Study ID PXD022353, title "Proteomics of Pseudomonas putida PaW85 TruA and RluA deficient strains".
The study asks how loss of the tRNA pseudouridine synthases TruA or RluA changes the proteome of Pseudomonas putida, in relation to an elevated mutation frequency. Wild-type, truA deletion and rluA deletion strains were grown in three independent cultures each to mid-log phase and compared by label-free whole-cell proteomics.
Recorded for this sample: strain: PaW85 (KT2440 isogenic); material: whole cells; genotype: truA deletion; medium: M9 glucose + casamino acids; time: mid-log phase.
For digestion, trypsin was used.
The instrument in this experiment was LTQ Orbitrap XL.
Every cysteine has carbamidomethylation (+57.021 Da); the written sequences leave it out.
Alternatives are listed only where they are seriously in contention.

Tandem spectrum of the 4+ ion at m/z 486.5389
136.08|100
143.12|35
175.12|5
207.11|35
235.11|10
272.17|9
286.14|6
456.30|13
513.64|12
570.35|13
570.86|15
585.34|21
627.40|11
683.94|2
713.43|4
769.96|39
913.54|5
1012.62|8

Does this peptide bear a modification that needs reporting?
None.

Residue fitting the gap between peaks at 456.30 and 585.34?
The peaks are 129.04 apart, matching glutamate (E) with residue mass 129.04.

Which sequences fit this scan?
YAGIGDIIKVTVKEAIPR (firm)

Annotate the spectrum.
immonium Y at 136.08; y1 at 175.12; a2 at 207.11; b2 at 235.11; y2 at 272.17; int(IGD) at 286.14; y4 at 456.30; y14+++ at 513.64; y16+++ at 570.35; y10++ at 570.86; y5 at 585.34; y11++ at 627.40; y12++ at 683.94; y6 at 713.43; y14++ at 769.96; y8 at 913.54; y9 at 1012.62

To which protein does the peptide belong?
Large ribosomal subunit protein uL14 (rplN, Q88QM5), residues 32 to 49.

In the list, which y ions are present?
y1, y2, y4, y5, y6, y8, y9, y10, y11, y12, y14 and y16.

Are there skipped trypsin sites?
2, located after K9 and K13.

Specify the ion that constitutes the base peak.
Identity of m/z 136.08: immonium Y - the immonium ion of tyrosine.